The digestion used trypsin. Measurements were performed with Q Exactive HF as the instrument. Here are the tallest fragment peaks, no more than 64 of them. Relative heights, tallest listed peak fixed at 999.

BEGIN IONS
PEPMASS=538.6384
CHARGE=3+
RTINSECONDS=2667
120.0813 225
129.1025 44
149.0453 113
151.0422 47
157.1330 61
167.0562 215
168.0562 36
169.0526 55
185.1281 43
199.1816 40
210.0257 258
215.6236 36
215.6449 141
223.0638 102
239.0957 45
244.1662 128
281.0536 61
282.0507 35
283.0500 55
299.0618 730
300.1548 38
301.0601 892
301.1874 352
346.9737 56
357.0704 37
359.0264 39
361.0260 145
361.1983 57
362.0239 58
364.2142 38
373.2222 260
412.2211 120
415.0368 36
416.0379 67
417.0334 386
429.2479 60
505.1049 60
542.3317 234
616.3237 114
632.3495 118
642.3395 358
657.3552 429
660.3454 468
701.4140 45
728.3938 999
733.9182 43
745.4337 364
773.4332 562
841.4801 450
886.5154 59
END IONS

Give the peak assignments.
imm(F) (120.0813), y1-H2O (129.1025), internal-LA-CO (157.1330), internal-LA (185.1281), y2 (244.1662), internal-PTT (300.1548), y3 (301.1874), b3 (361.1983), y4-NH3 (412.2211), y4 (429.2479), y5 (542.3317), a6 (632.3495), b6-H2O (642.3395), y6 (657.3552), b6 (660.3454), y7 (728.3938), y14++ (733.9182), a7 (745.4337), b7 (773.4332), y8 (841.4801), b8 (886.5154)

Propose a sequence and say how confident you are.
FGRPTTILADLQGPK (secure, 99%)

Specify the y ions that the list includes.
y2, y3, y4, y5, y6, y7, y8 and y14.